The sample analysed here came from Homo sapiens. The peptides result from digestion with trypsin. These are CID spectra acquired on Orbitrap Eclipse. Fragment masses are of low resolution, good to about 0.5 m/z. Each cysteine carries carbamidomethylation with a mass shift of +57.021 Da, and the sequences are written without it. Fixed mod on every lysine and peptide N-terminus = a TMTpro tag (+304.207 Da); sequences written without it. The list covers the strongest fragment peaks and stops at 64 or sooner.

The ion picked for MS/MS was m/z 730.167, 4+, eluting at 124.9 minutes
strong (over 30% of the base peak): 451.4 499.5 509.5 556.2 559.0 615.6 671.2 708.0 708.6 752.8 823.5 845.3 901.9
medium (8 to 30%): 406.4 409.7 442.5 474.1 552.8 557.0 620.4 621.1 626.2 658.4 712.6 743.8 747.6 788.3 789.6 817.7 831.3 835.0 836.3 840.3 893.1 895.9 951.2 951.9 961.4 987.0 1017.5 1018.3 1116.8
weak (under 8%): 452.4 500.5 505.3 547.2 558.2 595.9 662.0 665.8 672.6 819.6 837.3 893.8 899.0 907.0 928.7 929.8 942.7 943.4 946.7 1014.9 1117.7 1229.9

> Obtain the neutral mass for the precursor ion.
First m/z − 1.00728, then × 4: 2916.639 Da.

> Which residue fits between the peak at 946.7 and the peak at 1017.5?
Gap of 70.8 observed, consistent with residue mass 71.0 for alanine (A).

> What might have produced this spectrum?
#1 TPEDAQAVINAYTEINKK: 99%

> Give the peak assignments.
451.4	y1
442.5	y2 2+
499.5	y3 2+
556.2	y4 2+
620.4	y5 2+
671.2	y6 2+
752.8	y7 2+
788.3	y8 2+
845.3	y9 2+
901.9	y10 2+
951.2	y11 2+
987.0	y12 2+
658.4	y12 3+
406.4	b1
747.6	b4
946.7	b6
1017.5	b7
509.5	b7 2+
1116.8	b8
559.0	b8 2+
615.6	b9 2+
672.6	b10 2+
708.0	b11 2+
789.6	b12 2+
840.3	b13 2+
961.4	b15 2+
452.4	y1 iso1
1018.3	b7 iso1
1117.7	b8 iso1

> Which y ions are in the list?
y1, y2, y3, y4, y5, y6, y7, y8, y9, y10, y11 and y12.

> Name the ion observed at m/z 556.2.
The m/z 556.2 peak is y4 2+, meaning the last 4 residues (INKK), charge 2+.

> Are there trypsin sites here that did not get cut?
1: after K17.

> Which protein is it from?
La-related protein 7 (LARP7, Q4G0J3), residues 499 to 516.